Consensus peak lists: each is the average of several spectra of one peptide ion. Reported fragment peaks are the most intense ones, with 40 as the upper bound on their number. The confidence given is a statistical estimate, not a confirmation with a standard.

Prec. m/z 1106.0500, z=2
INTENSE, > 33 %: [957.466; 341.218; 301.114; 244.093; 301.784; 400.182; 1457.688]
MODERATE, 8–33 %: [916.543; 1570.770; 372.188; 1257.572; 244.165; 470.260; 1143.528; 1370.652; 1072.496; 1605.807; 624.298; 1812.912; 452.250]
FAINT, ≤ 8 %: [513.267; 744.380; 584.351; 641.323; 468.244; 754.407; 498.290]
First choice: NEGVLQLSLNADPQFDEPPK [99%]
Chemical formula: C97H151N25O34
Theoretical neutral mass: 2210.0855 Da
Backbone bonds with an ion: 14 of 19
Protein's organism: Escherichia coli
Labelled peaks: b2 = 244.093, y2 = 244.165, b3 = 301.114, y3 = 341.218, a4 = 372.188, b4 = 400.182, y4-H2O = 452.250, y4 = 470.260, b5 = 513.267, b6-NH3 = 624.298, b6 = 641.323, b7 = 754.407, y8 = 957.466, y9 = 1072.496, y10 = 1143.528, y11 = 1257.572, y12 = 1370.652, y13 = 1457.688, y14 = 1570.770

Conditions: In terms of species, the sample is from Escherichia coli. Fragmented using HCD.